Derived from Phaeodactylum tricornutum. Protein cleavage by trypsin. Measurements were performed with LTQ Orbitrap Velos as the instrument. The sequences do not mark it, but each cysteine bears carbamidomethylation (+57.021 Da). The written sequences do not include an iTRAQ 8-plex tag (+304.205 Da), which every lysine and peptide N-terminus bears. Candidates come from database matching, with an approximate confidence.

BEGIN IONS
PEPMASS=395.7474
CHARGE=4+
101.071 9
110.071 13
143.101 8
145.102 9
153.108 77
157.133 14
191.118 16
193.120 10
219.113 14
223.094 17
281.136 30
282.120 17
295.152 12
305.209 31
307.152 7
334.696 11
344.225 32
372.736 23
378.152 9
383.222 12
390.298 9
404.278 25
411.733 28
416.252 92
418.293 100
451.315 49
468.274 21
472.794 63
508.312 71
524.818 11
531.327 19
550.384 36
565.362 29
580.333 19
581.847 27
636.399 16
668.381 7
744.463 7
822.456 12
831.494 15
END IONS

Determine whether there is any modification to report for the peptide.
Negative.

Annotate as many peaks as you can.
  531.33 y5+
  668.38 y6+ +H
  334.70 y6++
  383.22 y7++ +P
  822.46 y8+ +G
  411.73 y8++
  468.27 y9++ +L
  524.82 y10++ +L
  404.28 b1+ +V
  580.33 y11-NH3++
  101.07 Q immonium
  110.07 H immonium

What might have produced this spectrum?
VQLLGPHSVLGR (95%)

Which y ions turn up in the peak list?
y5, y6, y7, y8, y9 and y10.